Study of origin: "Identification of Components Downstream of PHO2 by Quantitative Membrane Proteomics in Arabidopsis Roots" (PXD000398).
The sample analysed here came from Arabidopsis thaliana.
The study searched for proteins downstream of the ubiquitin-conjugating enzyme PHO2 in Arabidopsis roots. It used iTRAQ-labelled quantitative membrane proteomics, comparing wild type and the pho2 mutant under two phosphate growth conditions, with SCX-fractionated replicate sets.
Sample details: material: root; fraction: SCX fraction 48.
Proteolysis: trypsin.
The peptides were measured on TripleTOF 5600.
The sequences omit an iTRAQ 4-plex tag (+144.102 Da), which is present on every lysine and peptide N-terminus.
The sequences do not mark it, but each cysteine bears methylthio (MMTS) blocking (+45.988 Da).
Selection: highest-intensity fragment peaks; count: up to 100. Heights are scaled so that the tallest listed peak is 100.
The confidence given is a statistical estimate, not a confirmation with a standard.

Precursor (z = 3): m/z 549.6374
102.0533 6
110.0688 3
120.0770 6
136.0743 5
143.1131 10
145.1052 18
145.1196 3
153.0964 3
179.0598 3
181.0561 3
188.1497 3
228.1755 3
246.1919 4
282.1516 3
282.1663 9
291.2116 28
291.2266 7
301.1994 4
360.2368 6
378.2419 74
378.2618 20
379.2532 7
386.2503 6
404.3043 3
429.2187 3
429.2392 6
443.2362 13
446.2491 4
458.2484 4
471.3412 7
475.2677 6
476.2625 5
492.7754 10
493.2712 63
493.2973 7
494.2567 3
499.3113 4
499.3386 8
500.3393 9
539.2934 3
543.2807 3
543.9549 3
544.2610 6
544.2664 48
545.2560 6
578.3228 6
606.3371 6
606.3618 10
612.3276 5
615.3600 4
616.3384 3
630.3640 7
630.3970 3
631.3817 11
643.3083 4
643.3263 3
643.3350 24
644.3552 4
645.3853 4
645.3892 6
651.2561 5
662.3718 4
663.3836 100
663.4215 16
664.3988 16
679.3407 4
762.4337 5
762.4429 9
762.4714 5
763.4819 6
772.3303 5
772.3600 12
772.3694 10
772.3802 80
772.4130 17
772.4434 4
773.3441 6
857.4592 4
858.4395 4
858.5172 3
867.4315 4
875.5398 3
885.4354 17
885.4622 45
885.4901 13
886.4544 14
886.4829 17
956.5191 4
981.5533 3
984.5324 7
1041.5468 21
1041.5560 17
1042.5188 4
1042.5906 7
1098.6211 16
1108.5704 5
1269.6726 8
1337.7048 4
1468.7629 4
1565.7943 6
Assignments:
m/z 291.21: y1
m/z 378.24: y2
m/z 493.27: y3
m/z 606.36: y4
m/z 663.38: y5
m/z 762.44: y6
m/z 875.54: y7
m/z 282.17: b1
m/z 429.24: b2
m/z 544.26: b3
m/z 643.34: b4
m/z 772.37: b5
m/z 885.46: b6
m/z 443.24: b6^2
m/z 984.53: b7
m/z 492.78: b7^2
m/z 1041.55: b8
m/z 1269.67: b10
m/z 360.24: y2-H2O
m/z 475.27: y3-H2O
m/z 858.52: y7-NH3
m/z 867.43: b6-H2O
m/z 543.95: prec-NH3^3
m/z 110.07: immonium H
Putative peptide: HFDVELVGLDSK
Assignment confidence: 99%
PTMs: only the fixed ones; Error: -0.9 ppm; Cleavages seen: 11 of 11; Measured neutral mass: 1645.890 Da